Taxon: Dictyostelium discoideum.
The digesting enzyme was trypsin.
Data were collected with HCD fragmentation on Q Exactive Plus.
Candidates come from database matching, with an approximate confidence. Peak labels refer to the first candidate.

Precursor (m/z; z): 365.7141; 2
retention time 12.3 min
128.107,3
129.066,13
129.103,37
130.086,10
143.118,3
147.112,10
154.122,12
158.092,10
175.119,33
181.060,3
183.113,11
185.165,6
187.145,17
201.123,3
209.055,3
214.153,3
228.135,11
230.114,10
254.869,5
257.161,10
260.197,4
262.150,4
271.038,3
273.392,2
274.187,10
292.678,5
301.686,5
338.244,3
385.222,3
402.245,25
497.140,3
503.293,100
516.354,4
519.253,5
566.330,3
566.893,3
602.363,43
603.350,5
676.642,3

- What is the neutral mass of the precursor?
  The value is 729.414 Da, the product of (m/z − 1.00728) and 2.

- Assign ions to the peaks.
    175.119 y1 +R
  274.187 y2 +V
  402.245 y3 +Q
  503.293 y4 +T
  602.363 y5 +V
  301.686 y5^2+
  129.066 b2 +GA
  228.135 b3 +V
  158.092 y1-NH3
  257.161 y2-NH3
  385.222 y3-NH3
  292.678 y5-H2O^2+
  183.113 internal-VT-H2O
  201.123 internal-VT
  230.114 internal-TQ

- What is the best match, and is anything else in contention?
  GAVTQVR
Match confidence: firm

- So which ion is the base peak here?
  m/z 503.293: y4, the last 4 residues (TQVR), charge 1+.

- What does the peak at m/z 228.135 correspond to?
  Peak at m/z 228.135, assigned b3: the first 3 residues (GAV), charge 1+.

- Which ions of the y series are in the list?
  y1, y2, y3, y4 and y5.